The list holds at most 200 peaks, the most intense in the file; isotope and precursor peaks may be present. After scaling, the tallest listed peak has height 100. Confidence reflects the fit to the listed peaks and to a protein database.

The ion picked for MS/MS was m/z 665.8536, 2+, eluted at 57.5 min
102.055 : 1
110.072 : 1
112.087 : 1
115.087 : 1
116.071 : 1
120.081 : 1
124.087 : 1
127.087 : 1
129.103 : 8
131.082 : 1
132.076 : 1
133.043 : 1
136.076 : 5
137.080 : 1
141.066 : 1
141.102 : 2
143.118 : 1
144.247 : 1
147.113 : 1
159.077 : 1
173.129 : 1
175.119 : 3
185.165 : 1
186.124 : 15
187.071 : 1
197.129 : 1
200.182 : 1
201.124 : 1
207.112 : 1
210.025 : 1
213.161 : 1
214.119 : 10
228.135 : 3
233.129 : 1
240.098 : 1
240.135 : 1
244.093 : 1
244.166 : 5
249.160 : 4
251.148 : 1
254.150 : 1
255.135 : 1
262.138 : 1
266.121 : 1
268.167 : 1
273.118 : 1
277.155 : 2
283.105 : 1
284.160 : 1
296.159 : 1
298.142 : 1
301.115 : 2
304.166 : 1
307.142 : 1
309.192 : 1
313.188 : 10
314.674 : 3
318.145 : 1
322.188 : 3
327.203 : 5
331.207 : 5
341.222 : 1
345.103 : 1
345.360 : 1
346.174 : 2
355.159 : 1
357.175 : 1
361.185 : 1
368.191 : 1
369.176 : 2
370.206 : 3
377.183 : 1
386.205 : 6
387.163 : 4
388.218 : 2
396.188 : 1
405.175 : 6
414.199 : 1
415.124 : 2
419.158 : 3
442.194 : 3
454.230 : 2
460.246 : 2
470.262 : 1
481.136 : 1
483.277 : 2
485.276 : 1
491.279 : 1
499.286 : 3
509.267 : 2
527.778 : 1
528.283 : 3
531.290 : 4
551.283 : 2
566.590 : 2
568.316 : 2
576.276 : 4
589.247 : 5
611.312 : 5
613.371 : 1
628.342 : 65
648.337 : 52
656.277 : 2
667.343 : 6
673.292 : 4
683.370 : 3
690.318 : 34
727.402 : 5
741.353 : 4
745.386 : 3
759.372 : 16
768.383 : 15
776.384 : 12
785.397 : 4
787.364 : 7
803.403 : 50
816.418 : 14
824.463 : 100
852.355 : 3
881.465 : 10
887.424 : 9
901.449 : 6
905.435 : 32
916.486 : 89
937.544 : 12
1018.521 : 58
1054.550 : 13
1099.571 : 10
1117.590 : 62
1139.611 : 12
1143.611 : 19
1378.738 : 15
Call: NVVIEQPYGSPK
Estimated confidence: confident, 99%
Not ruled out: nothing close
Mods: none; Molecular formula: C60H95N15O19; Taxon: Toxoplasma gondii; Precursor neutral mass: 1329.693 Da; Order taken from the database: N1-V2, E5-Q6, G9-S10
Identified fragments: 102.06 imm E, 129.10 y1-H2O, 136.08 imm Y, 137.08 imm Y isotope, 147.11 y1, 186.12 a2, 214.12 b2, 244.17 y2, 296.16 b3-NH3, 313.19 b3, 318.15 internal-PYG, 355.16 internal-EQP, 370.21 y4-H2O, 388.22 y4, 405.18 internal-PYGS, 470.26 internal-VIEQ, 551.28 y5, 648.34 y6, 683.37 b6, 759.37 y7-NH3, 887.42 y8-H2O, 905.44 y8, 1018.52 y9, 1099.57 y10-H2O, 1117.59 y10
Probably mixed in: GEGGILINSQGER/2 at m/z 665.34, with 175.12 y1, 187.07 b2, 244.09 b3, 301.12 b4, 361.19 y3, 414.20 b5, 576.28 y5, 690.32 y6, 803.40 y7, 916.49 y8, 1143.61 y11

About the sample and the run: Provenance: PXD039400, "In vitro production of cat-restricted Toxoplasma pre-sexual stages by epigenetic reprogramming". Organisms in this study: Homo sapiens and Toxoplasma gondii RH. enzyme=trypsin. Instrument for these spectra: Q Exactive HF.